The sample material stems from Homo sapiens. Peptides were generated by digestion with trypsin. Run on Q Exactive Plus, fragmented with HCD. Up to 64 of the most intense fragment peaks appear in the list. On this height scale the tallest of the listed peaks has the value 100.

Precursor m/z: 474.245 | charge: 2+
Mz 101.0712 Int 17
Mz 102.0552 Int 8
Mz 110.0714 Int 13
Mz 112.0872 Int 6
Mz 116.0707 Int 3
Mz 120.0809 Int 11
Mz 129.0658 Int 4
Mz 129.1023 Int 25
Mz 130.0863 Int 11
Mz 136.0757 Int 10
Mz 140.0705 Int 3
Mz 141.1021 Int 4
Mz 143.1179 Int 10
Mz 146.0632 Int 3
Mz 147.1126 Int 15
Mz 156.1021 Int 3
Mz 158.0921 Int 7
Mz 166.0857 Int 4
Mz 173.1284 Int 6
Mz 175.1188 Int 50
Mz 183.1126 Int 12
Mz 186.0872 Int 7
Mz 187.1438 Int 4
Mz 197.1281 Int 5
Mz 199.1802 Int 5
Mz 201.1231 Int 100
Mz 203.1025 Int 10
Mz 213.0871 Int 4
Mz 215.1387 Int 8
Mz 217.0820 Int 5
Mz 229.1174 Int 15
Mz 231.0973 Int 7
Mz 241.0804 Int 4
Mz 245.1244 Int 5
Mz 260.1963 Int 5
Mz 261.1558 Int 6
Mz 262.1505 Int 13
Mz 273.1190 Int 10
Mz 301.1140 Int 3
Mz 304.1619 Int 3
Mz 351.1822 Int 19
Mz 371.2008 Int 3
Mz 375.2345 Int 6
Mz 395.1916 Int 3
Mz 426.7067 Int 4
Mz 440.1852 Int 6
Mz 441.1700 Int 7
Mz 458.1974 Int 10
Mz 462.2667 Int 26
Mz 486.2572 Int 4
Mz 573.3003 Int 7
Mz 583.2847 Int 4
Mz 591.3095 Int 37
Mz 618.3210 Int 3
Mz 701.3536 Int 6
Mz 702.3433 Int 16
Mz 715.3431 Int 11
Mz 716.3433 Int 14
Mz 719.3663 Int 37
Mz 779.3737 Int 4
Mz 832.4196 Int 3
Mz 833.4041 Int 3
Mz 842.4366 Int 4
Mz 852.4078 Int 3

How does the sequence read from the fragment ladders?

The neutral mass calculated from the precursor m/z 474.245 and charge 2+ is 946.475 Da.

y series from the C-terminal end, starting value H2O + H+ (19.018):
y1 175.1188: +156.1010 = R
y2 262.1505: +87.0317 = S
y3 375.2345: +113.0840 = L/I
y4 462.2667: +87.0322 = S
y5 591.3095: +129.0428 = E
y6 719.3663: +128.0568 = Q
From the final y ion to the whole peptide (MH+): 228.12 = possibly D + L/I, or E + V

These singly charged ions give only part of the sequence: (228.12 Da)QESLSR. Leu and Ile weigh the same, so both are written L.

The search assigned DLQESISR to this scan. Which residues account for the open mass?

228.12: DL, 228.111 by calculation
Peptide mass: 946.472 Da (calculated).

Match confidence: very high
Assignments:
101.0712: Imm-Q
102.0552: Imm-E
112.0872: Imm-R-NH3
158.0921: y1-NH3
175.1188: y1
201.1231: a2
217.0820: int. ES
229.1174: b2
245.1244: y2-NH3
262.1505: y2
351.1822: y6-H2O²⁺
375.2345: y3
462.2667: y4
573.3003: y5-H2O
591.3095: y5
701.3536: y6-H2O
702.3433: y6-NH3
719.3663: y6